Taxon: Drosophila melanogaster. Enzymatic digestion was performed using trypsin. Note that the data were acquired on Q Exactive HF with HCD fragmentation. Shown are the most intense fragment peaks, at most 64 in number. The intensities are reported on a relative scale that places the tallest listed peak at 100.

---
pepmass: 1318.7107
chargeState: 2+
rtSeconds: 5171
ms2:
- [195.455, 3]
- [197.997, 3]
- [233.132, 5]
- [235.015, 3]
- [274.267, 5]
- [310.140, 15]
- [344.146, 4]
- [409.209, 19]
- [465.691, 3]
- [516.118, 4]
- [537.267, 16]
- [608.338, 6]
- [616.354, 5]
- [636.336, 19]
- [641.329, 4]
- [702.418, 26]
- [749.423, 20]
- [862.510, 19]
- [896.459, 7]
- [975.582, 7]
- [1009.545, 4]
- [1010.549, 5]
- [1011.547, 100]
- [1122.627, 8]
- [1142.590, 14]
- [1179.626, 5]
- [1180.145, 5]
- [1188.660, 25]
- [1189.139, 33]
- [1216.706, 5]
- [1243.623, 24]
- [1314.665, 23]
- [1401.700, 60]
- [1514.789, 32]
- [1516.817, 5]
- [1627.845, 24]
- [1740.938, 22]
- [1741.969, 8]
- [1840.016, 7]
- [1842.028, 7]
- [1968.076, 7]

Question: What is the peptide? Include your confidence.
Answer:
  M(ox)LPPDVQVILLSATMPPDVLEVSR, very high, 99%

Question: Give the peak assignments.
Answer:
mz,ion
702.42,y(6)
1011.55,y(9)
1142.59,y(10)
1243.62,y(11)
1314.67,y(12)
1401.70,y(13)
1514.79,y(14)
1627.85,y(15)
1740.94,y(16)
1840.02,y(17)
1968.08,y(18)
1188.66,y(22)^2
896.46,b(8)
1009.55,b(9)
1122.63,b(10)
1179.63,y(22)-18^2
1180.15,y(22)-17^2
233.13,a(2)
310.14,int PPD
409.21,int PPDV
537.27,int PPDVQ
636.34,int PPDVQV
1010.55,b(9) isotope